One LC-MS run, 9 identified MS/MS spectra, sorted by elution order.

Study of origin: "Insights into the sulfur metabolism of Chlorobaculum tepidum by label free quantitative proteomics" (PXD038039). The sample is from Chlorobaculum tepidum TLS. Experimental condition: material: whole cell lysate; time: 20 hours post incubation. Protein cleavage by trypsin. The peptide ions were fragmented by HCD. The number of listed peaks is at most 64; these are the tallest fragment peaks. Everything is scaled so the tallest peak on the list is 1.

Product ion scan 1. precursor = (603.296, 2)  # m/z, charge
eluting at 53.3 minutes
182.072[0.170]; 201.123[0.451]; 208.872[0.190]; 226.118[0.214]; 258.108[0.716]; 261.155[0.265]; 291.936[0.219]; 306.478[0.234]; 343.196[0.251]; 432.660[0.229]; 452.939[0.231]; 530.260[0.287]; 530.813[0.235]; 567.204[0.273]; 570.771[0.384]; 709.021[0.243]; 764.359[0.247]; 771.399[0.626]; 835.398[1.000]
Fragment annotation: y2 at 261.155 | y6 at 764.359 | y7 at 835.398 | b3 at 258.108 | y3-NH3 at 343.196 | y7-CH4SO at 771.399
Peptide call: AADIAEQM[+15.9949]VNK (confidence 90%)
Mods: oxidation on M8 | Order not shown by the fragments: A1-D3, E6-V9, N10-K11

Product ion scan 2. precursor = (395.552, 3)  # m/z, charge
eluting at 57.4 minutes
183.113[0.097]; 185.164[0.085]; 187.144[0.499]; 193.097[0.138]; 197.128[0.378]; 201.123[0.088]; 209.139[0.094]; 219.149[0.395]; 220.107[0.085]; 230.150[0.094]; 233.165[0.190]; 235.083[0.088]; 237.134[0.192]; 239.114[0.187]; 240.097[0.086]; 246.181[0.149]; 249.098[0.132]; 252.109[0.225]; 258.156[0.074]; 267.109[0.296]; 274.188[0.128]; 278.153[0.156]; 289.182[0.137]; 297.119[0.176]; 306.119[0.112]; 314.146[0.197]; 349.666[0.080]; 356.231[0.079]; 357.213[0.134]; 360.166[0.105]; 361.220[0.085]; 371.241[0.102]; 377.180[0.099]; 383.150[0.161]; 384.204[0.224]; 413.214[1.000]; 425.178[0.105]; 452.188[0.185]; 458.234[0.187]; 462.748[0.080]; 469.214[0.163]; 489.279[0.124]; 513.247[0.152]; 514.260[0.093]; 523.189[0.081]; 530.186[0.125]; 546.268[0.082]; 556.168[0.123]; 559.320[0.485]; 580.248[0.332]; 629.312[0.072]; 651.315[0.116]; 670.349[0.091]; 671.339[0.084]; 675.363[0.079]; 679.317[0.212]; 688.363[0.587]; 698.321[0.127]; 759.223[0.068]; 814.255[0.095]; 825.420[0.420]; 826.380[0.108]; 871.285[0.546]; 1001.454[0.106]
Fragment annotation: y2 at 246.181 | y5 at 559.320 | y6 at 688.363 | y7 at 825.420 | y7 2+ at 413.214 | y8 2+ at 462.748 | y3-H2O at 356.231 | y3-NH3 at 357.213 | y6-H2O at 670.349 | y6-NH3 at 671.339 | a2 at 233.165 | internal GQQ at 314.146 | internal FVH at 384.204 | internal HEGQ at 452.188 | internal FVHE at 513.247
Peptide call: IFVHEGQQVK (confidence 99%)
Mods: none | Order not shown by the fragments: I1-F2, G6-Q8, V9-K10

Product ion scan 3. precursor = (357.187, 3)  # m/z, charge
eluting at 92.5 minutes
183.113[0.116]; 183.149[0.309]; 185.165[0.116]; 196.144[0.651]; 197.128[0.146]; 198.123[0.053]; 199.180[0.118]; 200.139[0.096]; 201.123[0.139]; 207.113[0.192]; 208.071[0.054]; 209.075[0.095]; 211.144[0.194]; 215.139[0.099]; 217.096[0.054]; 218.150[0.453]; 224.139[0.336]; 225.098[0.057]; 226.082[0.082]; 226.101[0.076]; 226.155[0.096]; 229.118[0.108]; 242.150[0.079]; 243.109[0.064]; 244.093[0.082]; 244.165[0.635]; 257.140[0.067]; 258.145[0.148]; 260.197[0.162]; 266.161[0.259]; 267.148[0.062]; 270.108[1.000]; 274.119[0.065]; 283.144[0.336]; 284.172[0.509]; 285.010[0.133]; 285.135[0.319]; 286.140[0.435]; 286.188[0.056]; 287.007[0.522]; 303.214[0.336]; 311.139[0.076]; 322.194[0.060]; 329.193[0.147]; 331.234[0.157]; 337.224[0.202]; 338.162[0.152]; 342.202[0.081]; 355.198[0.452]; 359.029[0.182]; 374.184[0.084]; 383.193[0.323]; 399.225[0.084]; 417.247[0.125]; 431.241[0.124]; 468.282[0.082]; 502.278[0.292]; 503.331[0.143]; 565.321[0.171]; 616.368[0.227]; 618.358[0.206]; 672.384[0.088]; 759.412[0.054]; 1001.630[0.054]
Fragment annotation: y2 at 284.172 | y3 at 431.241 | y4 at 502.278 | y6 at 672.384 | y7 at 759.412 | b2 at 311.139 | y2-H2O at 266.161 | y2-NH3 at 267.148 | a2 at 283.144
Peptide call: YFSGIAFHK (confidence 90%)
Mods: none | Order not shown by the fragments: Y1-F2, G4-I5, H8-K9

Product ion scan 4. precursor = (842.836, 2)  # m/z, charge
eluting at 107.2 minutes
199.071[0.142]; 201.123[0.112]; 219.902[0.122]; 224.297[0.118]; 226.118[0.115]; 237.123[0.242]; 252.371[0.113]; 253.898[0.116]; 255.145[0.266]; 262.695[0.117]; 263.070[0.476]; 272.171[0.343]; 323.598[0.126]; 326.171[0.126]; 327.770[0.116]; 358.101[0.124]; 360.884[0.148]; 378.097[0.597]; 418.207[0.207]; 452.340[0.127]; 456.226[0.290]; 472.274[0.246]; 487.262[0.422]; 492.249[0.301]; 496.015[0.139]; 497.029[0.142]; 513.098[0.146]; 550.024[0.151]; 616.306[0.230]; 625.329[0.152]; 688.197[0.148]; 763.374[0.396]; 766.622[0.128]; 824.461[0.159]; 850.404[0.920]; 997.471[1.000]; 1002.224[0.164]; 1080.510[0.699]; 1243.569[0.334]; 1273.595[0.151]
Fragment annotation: y2 at 272.171 | y4 at 487.262 | y5 at 616.306 | y6 at 763.374 | y7 at 850.404 | y8 at 997.471 | b2 at 263.070 | b3 at 378.097 | b5 at 688.197 | y2-NH3 at 255.145 | y9-CH4SO at 1080.510 | y10-CH4SO at 1243.569 | b2-CH4SO at 199.071
Peptide call: M[+15.9949]DDYM[+15.9949]FSFETNPR (confidence 99%)
Mods: oxidation on M1 and oxidation on M5 | Order not shown by the fragments: M1-D2, Y4-M5, T10-N11, P12-R13

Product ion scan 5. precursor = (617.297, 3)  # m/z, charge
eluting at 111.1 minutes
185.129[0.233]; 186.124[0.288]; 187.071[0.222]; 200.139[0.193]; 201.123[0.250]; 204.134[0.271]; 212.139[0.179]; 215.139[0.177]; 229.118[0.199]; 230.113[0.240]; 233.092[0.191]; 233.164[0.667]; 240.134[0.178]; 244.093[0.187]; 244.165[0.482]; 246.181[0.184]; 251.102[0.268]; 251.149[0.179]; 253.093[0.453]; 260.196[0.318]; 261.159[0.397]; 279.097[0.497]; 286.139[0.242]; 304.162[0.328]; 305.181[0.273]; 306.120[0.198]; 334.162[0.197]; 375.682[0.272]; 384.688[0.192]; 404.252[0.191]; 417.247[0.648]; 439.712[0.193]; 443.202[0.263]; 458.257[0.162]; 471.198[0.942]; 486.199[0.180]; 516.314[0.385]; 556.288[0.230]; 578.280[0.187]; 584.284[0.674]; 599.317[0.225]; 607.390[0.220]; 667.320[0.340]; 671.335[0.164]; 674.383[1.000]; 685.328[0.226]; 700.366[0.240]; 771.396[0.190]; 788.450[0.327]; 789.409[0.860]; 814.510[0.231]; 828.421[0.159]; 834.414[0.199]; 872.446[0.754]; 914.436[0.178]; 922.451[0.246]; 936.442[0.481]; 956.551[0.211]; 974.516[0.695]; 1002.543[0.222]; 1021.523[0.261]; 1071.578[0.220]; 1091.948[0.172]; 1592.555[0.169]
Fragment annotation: y2 at 304.162 | y3 at 417.247 | y4 at 516.314 | y6 at 674.383 | y7 at 789.409 | y8 at 936.442 | b2 at 253.093 | b4 at 471.198 | b5 at 584.284 | b6 at 685.328 | b8 at 914.436 | y7-H2O at 771.396 | y8-CH4SO at 872.446 | b3-H2O at 306.120 | b6-H2O at 667.320 | b6-H2O 2+ at 334.162 | b7-H2O 2+ at 384.688 | a4 at 443.202 | a5 at 556.288
Peptide call: HDAFLTTQM[+15.9949]DGTVIER (confidence 99%)
Mods: oxidation on M9 | Order not shown by the fragments: H1-D2, A3-F4, T7-Q8, G11-T12, E15-R16
Probable co-eluting peptide: LFGEGVEVVTGK, 2+, precursor 617.84. Ions: y2 at 204.134 | b2 at 261.159 | y3 at 305.181 | y4 at 404.252 | y8 at 788.450 | y10 at 974.516

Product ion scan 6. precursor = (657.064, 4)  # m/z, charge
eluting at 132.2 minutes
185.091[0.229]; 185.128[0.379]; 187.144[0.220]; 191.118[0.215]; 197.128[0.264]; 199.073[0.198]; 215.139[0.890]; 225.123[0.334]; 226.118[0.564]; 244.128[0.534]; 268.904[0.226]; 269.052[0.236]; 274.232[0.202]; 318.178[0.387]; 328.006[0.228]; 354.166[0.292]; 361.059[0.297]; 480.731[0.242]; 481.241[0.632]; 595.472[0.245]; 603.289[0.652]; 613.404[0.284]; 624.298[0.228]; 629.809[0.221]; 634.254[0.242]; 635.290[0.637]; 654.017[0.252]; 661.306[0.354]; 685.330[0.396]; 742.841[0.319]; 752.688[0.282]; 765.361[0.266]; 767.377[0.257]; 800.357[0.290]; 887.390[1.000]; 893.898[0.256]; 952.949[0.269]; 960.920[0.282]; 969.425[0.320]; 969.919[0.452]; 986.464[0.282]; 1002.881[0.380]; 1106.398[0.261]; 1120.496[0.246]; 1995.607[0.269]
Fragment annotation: y3 at 318.178 | y4 at 481.241 | y6 at 685.330 | y7 at 800.357 | y8 at 887.390 | y9 at 986.464 | y18 2+ at 969.425 | y21 3+ at 765.361 | b2 at 185.128 | y2-NH3 at 244.128 | y18-NH3 2+ at 960.920 | y18 2+ isotope at 969.919
Peptide call: LAFDKIDGFAEHGHTVSDGFYGNK (confidence 90%)
Mods: none | Order not shown by the fragments: L1-A2, D4-I6, D7-T15, G19-F20, G22-K24

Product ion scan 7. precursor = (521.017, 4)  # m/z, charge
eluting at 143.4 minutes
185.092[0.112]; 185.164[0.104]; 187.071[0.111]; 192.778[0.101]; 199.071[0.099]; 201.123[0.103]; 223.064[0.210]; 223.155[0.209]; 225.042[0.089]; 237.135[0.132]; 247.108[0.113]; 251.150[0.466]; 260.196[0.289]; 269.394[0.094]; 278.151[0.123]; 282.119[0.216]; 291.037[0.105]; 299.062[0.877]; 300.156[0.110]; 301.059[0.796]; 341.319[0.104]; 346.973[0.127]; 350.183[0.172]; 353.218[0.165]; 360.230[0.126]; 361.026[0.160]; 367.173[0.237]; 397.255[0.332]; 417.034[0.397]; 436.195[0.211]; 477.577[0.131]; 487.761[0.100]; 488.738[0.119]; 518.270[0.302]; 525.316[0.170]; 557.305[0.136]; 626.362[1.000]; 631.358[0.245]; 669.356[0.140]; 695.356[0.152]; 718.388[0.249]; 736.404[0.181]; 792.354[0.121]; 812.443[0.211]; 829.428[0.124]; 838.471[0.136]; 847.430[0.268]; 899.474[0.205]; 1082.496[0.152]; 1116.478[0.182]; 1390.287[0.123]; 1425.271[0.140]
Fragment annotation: y2 at 260.196 | y3 at 397.255 | y4 at 525.316 | y5 at 626.362 | y6 at 812.443 | y7 at 899.474 | b3 at 300.156 | b10 2+ at 518.270 | internal TQH at 367.173
Peptide call: GIEGLVHISEM[+15.9949]SWTQHIK (confidence 90%)
Mods: oxidation on M11 | Order not shown by the fragments: G1-E3, G4-E10, I17-K18

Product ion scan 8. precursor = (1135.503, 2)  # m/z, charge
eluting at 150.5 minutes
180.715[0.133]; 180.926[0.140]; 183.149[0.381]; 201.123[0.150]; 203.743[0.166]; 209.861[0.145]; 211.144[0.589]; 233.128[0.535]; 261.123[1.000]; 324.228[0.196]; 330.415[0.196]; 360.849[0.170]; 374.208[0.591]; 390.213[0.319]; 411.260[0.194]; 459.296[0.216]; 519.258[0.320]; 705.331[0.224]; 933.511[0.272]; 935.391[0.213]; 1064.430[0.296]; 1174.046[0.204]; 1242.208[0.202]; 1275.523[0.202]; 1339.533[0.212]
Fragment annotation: y3 at 390.213 | y4 at 519.258 | y5 at 705.331 | y7 at 935.391 | y8 at 1064.430 | y11 at 1339.533 | b2 at 261.123 | b3 at 374.208 | y11-CH4SO at 1275.523 | a2 at 233.128 | internal PI-CO at 183.149 | internal IS at 201.123 | internal PI at 211.144 | internal PII at 324.228 | internal PIIS at 411.260
Peptide call: YPIISIEDGM[+15.9949]AEDDWEGWK (confidence 90%)
Mods: oxidation on M10 | Order not shown by the fragments: Y1-P2, I4-D8, G9-A11, G17-K19

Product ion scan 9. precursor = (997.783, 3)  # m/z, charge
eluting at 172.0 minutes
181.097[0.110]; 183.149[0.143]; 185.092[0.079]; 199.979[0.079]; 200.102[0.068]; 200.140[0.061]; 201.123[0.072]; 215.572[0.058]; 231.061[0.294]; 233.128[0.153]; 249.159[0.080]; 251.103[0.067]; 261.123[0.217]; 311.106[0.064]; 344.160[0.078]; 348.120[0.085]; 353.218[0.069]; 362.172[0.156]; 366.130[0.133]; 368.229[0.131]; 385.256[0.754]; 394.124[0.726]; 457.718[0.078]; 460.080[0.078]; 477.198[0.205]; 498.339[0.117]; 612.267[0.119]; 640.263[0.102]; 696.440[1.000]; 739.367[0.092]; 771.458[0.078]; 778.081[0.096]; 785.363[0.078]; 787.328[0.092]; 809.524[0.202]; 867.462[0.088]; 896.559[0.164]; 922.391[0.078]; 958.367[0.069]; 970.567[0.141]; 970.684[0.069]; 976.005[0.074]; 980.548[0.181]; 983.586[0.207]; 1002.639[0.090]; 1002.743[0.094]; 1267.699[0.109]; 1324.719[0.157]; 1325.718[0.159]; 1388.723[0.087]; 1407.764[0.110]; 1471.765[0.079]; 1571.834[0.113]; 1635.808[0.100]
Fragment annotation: y3 at 385.256 | y4 at 498.339 | y6 at 696.440 | y7 at 809.524 | y8 at 896.559 | y9 at 983.586 | y14 at 1388.723 | b2 at 231.061 | b3 at 394.124 | y3-NH3 at 368.229 | y13-CH4SO at 1267.699 | y14-CH4SO at 1324.719 | y15-CH4SO at 1471.765 | a3 at 366.130 | internal SL at 201.123 | internal PY-CO at 233.128 | internal PY at 261.123 | internal YM[+15.9949] at 311.106 | internal PYT-H2O at 344.160 | internal PYT at 362.172 | internal PYTD at 477.198 | internal PYTDY at 640.263 | internal PYTDYF at 787.328 | y14-CH4SO isotope at 1325.718
Peptide call: DDYIPYTDYFYM[+15.9949]GGSGM[+15.9949]SSLPTIPLR (confidence 90%)
Mods: oxidation on M12 and oxidation on M17 | Order not shown by the fragments: I4-M12, G13-M17, P21-T22, P24-R26